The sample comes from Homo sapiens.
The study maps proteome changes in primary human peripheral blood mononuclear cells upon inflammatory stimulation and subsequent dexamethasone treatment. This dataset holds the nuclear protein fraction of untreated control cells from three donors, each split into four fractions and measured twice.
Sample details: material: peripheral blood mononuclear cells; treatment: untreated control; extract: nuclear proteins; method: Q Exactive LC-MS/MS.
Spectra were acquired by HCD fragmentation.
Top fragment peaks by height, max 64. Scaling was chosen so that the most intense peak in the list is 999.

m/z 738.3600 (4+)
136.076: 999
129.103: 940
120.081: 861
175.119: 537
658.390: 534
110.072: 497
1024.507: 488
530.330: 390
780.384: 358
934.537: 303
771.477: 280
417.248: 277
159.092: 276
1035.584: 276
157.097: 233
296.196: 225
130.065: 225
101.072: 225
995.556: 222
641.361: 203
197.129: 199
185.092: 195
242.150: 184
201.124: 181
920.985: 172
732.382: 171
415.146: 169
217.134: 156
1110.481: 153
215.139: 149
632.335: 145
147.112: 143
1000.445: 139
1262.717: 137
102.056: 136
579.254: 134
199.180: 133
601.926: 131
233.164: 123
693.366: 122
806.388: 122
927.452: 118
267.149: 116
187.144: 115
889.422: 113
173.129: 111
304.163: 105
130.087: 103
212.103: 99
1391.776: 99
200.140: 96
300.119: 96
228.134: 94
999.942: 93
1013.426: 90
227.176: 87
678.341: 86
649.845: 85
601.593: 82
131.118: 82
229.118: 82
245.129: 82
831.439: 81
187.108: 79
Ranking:
- PSDDTKGFFDPNTHENLTYLQLLER - near certain
Precursor error: -1.2 ppm; Backbone bonds with an ion: 14 of 24; Neutral mass: 2949.411 Da
Assigned peaks: imm. Y (136.08), imm. F (120.08), y1 (175.12), y5 (658.39), imm. H (110.07), y4 (530.33), y7 (934.54), y6 (771.48), y3 (417.25), y8 (1035.58), a2 (157.10), imm. Q (101.07), y5-NH3 (641.36), int LT-H2O (197.13), b2 (185.09), int LQ (242.15), y15^2 (920.99), b4 (415.15), b10 (1110.48), int LT (215.14), b18-NH3^2 (1000.45), y10 (1262.72), imm. E (102.06), int PNTHE (579.25), int LL-CO (199.18), b16^3 13C (601.93), int LT-CO (187.14), y2 (304.16), int PN (212.10), int NL-CO (200.14), b3 (300.12), int NL (228.13), b18-H2O^2 (999.94), int LL (227.18), b16^3 (601.59)